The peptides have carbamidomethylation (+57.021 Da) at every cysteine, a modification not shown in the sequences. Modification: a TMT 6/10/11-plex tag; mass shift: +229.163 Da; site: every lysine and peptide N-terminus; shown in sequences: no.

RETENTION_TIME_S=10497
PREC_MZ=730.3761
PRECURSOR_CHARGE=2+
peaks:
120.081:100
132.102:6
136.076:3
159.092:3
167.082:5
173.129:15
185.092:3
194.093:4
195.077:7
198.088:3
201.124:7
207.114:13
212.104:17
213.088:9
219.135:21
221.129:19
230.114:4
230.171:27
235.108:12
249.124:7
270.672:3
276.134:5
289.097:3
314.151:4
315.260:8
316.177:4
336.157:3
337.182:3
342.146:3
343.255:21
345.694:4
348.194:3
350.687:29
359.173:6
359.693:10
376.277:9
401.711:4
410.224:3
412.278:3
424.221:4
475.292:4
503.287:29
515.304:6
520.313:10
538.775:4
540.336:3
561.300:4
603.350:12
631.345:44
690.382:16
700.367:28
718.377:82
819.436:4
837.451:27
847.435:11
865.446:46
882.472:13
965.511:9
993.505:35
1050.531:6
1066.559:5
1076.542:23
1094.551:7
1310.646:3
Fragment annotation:
y1 +I: 132.102
y2 +S: 219.135
b1 +L: 343.255
b2 +C: 503.287
b3 +Q: 631.345
b4 +S: 718.377
b5 +F: 865.446
b6 +Q: 993.505
b7 +T: 1094.551
y2-18: 201.124
y3-18: 348.194
b4-18: 700.367
b5-18: 847.435
b7-18: 1076.542
b9-18: 1310.646
a1: 315.260
a2: 475.292
a3: 603.350
a4: 690.382
a5: 837.451
a6: 965.511
a7: 1066.559
int SF-28: 207.114
int QT-18: 212.104
int TF-28: 221.129
int QT: 230.114
int SF: 235.108
int TF: 249.124
int FQ: 276.134
int CQ: 289.097
int TFS: 336.157
imm(F): 120.081
intact tag: 230.171
Proposed peptides:
* LCQSFQTFSI - 99%
PTMs: only the fixed ones
Monoisotopic mass: 1458.7380 Da
Precursor mass error: -0.2 ppm
Matched intensity: 78%
Bonds covered: 9 of 9
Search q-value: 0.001
Protein: Cytochrome b-c1 complex subunit 1, mitochondrial (UQCRC1, P31930)
Protein positions: 337-346
Organism: Homo sapiens
Observed mass: 1458.738 Da
Cleavage: one end was not made by the enzyme
Order not fixed by the main ion series: none

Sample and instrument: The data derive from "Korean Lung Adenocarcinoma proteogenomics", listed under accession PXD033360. The sample was obtained from Homo sapiens. Experimental condition: material: lung tissue; clinical group: never-smoker lung adenocarcinoma without EGFR or ALK alteration; extract: tryptic peptides, high-pH reversed-phase fraction, global proteome; fraction: 14. Proteins were cut into peptides with trypsin. Note that the data were acquired on Q Exactive with HCD fragmentation.